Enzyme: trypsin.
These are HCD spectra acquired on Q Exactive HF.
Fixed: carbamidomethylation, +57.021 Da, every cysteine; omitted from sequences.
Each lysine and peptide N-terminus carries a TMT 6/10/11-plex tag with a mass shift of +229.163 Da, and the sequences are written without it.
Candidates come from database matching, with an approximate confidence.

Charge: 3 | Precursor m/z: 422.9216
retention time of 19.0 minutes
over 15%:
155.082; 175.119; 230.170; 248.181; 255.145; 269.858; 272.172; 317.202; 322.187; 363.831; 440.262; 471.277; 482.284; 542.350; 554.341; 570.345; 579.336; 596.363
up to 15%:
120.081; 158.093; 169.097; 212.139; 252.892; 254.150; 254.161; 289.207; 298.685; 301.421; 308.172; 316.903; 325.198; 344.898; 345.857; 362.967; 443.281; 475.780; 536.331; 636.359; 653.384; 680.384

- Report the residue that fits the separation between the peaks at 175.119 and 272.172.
  The residue mass of proline (P) is 97.053, which matches the gap of 97.053.

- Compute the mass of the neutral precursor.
  The m/z less the proton mass (1.00728), all multiplied by 3, is 1265.743 Da.

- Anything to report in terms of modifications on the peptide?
  No, none.

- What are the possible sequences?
  SPGVTPARPR, probability 99%

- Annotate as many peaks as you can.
  175.12: y1 | 272.17: y2 | 596.36: y5 | 298.69: y5++ | 475.78: y9++ | 317.20: b1 | 471.28: b3 | 570.35: b4 | 158.09: y1-NH3 | 254.16: y2-H2O | 255.15: y2-NH3 | 482.28: y4-NH3 | 579.34: y5-NH3 | 680.38: y6-NH3 | 653.38: b5-H2O | 289.21: a1 | 443.28: a3 | 542.35: a4 | 155.08: int. PG | 169.10: int. PA | 254.15: int. PGV | 325.20: int. PAR | 230.17: whole tag

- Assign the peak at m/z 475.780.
  The identity of the m/z 475.780 peak is y9++: the last 9 residues (PGVTPARPR), charge 2+.

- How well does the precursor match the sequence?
  The calculated m/z equals 422.9208; accordingly, the error equals +1.8 ppm.

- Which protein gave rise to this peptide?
  Epidermal growth factor-like protein 7 (Egfl7, Q9QXT5), residues 77 to 86.

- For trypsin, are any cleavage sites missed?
  There are none.